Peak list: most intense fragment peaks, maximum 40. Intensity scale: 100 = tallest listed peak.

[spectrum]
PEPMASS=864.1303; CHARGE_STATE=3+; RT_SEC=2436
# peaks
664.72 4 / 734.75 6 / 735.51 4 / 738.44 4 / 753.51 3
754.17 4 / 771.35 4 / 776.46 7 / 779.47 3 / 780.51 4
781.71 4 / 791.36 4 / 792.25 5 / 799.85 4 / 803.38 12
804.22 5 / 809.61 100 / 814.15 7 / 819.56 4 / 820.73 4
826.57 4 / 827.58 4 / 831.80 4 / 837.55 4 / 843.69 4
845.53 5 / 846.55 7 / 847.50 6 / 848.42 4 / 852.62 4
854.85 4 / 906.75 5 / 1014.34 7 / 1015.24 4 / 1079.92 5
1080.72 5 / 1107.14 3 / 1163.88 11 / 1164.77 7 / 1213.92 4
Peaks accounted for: 845.53 is y17++, 1163.88 is b23++, 809.61 is b24+++ +V, 803.38 is b24-H2O+++
Peptide candidates:
#1 INKGFVEIQTPKIISAASEGGANVF (confidence 0.90)
Modified residues: none
Calculated monoisotopic mass: 2589.3803 Da
From protein: Aspartate--tRNA ligase, cytoplasmic (DARS1, P14868)
Position in protein: 211-235
Species: Homo sapiens
Precursor neutral mass: 2589.369 Da

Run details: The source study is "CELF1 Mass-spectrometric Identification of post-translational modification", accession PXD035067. This one is from Homo sapiens. Sample conditions: strain: MCF-10A; material: cells, GFP-CELF1 immunoprecipitate gel band; genotype: overexpression of GFP-tagged wild-type CELF1; extract: chymotrypsin digest. Proteolysis: chymotrypsin. Instrument: Orbitrap Fusion Lumos, CID. Expect fragment mass errors of up to 0.5 m/z.